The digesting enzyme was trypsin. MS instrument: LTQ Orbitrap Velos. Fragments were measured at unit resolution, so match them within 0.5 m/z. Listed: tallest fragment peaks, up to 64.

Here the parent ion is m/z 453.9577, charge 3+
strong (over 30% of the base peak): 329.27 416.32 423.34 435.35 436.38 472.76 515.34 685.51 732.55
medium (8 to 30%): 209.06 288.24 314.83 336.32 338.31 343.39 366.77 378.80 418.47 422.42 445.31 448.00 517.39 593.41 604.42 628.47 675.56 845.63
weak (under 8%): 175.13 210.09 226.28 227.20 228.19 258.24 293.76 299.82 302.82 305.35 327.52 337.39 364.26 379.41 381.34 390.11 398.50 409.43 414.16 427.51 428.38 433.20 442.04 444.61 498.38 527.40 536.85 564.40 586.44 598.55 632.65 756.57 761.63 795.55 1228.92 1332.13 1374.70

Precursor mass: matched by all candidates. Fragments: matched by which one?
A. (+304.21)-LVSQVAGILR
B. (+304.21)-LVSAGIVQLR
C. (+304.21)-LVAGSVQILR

Option B. Matched ions (b and y): 11 for A, 19 for B and 8 for C.

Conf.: confident, 99%
Peak labels: b6++ 423.34, y4 515.34, b7++ 472.76, y6 685.51, y3 416.32, b5 732.55, b5++ 366.77, y8++ 422.42, b6 845.63, b9++ 593.41, b2 517.39, prec-H2O+++ 448.00, y5 628.47, y6++ 343.39, y2 288.24, y5++ 314.83, b3 604.42, y7++ 378.80, b4++ 338.31, b1 418.47, b4 675.56, y4++ 258.24, b3-H2O 586.44, b8++ 536.85, y1 175.13, y4-NH3 498.38, y7 756.57